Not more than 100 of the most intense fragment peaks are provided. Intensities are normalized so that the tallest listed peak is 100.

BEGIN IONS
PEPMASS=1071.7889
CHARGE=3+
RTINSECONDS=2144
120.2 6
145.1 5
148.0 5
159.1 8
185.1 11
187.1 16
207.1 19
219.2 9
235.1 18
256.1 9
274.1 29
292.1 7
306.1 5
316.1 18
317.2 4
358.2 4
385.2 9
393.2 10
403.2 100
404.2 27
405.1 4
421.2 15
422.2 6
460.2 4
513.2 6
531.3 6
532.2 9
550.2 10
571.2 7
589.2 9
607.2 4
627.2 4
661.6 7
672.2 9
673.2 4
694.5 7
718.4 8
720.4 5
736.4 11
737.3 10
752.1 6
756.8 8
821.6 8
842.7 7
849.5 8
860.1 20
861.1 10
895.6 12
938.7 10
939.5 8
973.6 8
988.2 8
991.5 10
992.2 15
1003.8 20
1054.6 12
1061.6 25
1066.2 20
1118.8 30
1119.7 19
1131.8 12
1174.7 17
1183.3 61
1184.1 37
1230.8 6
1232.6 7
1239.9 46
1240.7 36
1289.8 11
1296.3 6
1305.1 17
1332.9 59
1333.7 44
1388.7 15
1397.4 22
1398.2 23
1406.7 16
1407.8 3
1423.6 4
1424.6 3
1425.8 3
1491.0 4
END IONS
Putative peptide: FSGEEGEIEDDESGTENREEKDSLQPSAE, firm, 99%
Calculated monoisotopic mass: 3212.3389 Da | Precursor error: +1.9 ppm | Share of listed intensity explained: 54% | Bonds covered: 19 of 28 | Observed mass: 3212.345 Da | Order not shown by the fragments: F1-S2, G14-E16, E19-L24
Ion assignments:
148.0 y(1)+
207.1 a(2)+
219.2 y(2)+
235.1 b(2)+
274.1 b(3)-H2O+
292.1 b(3)+
306.1 y(3)+
385.2 y(4)-H2O+
393.2 a(4)+
403.2 y(4)+
404.2 y(4)+ isotope
421.2 b(4)+
422.2 b(4)+ isotope
513.2 y(5)-H2O+
531.3 y(5)+
532.2 b(5)-H2O+
550.2 b(5)+
589.2 b(6)-H2O+
607.2 b(6)+
718.4 b(7)-H2O+
736.4 b(7)+
752.1 y(13)++
849.5 b(8)+
895.6 y(16)++
938.7 y(17)++
991.5 b(18)++
1003.8 y(18)++
1118.8 y(20)++
1183.3 y(21)++
1230.8 y(22)-H2O++
1232.6 y(11)+
1239.9 y(22)++
1332.9 y(24)++
1388.7 y(12)+
1397.4 y(25)++ or b(25)-H2O++

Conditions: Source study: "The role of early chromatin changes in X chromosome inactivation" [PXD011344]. Biological source: Mus musculus. Proteins were proteolysed with trypsin. Data were collected with HCD fragmentation on Orbitrap Fusion. The fragment scans are low resolution (about ±0.5 m/z).